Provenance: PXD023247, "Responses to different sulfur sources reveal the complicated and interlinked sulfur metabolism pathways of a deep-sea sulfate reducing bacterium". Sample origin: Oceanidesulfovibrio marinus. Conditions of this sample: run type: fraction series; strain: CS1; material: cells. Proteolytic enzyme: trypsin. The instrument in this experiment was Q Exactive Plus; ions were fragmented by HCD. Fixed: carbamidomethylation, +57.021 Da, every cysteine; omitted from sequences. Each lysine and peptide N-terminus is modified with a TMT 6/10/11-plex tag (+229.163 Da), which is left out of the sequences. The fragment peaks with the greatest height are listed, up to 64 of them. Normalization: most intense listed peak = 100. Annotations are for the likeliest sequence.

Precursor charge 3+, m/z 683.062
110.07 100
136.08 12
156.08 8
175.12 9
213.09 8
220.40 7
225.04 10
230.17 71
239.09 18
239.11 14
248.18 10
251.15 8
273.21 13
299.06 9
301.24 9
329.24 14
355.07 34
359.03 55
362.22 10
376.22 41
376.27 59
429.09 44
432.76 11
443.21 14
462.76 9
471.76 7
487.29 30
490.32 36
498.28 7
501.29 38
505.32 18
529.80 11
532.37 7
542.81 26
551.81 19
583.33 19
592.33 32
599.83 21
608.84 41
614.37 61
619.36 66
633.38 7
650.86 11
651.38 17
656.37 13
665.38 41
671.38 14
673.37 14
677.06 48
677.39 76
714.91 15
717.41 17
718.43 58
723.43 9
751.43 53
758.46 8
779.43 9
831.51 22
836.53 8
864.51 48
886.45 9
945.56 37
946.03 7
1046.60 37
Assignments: 376.27: y1 +K, 490.32: y2 +N, 619.36: y3 +E, 718.43: y4 +V, 831.51: y5 +L, 945.56: y6 +N, 1046.60: y7 +T, 592.33: y8(2+) +H, 717.41: y10(2+) +HL, 329.24: b1 +V, 614.37: b4 +LGD, 751.43: b5 +H, 376.22: b5(2+), 864.51: b6 +L, 432.76: b6(2+), 501.29: b7(2+) +H, 551.81: b8(2+) +T, 608.84: b9(2+) +N, 665.38: b10(2+) +L, 714.91: b11(2+) +V, 779.43: b12(2+) +E, 583.33: y8-18(2+), 542.81: b8-18(2+), 599.83: b9-18(2+), 656.37: b10-18(2+), 301.24: a1, 723.43: a5, 677.06: parent-18(3+), 677.39: parent-17(3+), 239.11: int(HT), 251.15: int(HL), 110.07: immonium H, 230.17: cleaved tag
Ranking:
- VLGDHLHTNLVENK (confidence 0.99)
Modifications: only the fixed ones; Cleavages seen: 11 of 13; Protein's organism: Oceanidesulfovibrio marinus; Neutral mass: 2046.164 Da